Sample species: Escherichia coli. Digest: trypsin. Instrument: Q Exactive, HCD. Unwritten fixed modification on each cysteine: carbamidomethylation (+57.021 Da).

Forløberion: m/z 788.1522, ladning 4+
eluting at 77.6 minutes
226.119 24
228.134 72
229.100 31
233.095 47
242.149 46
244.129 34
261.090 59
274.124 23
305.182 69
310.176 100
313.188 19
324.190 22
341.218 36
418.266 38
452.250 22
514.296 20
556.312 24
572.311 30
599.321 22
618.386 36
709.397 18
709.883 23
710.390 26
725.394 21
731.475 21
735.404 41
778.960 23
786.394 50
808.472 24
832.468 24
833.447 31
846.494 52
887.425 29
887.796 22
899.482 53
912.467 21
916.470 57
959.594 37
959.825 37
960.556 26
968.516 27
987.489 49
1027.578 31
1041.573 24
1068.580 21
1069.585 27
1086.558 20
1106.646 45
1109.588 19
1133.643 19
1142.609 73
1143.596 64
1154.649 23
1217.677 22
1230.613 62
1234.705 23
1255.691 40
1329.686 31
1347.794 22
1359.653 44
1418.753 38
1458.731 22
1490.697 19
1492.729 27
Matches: {"AAMESGVATRPIADFDVYIDKLTEFVYK": 0.90}
Elemental formula: C144H221N33O44S | Monoisotopic mass: 3148.5791 Da | Intensity explained: 31% | Bonds covered: 10 of 27 | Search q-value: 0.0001 | Protein: NADP-dependent malic enzyme (maeB, P76558) | Protein positions: 399-426 | Neutral mass: 3148.580 Da
Marked peaks: 310.176 = y2, 556.312 = y4, 786.394 = y6, 899.482 = y7, 1027.578 = y8, 514.296 = y8^2+, 1142.609 = y9, 1255.691 = y10, 1418.753 = y11, 709.883 = y11^2+, 916.470 = y24^3+, 274.124 = b3, 226.119 = internal-SGV-H2O, 228.134 = internal-GVA, 244.129 = internal-SGV, 710.390 = y11^2+ isotope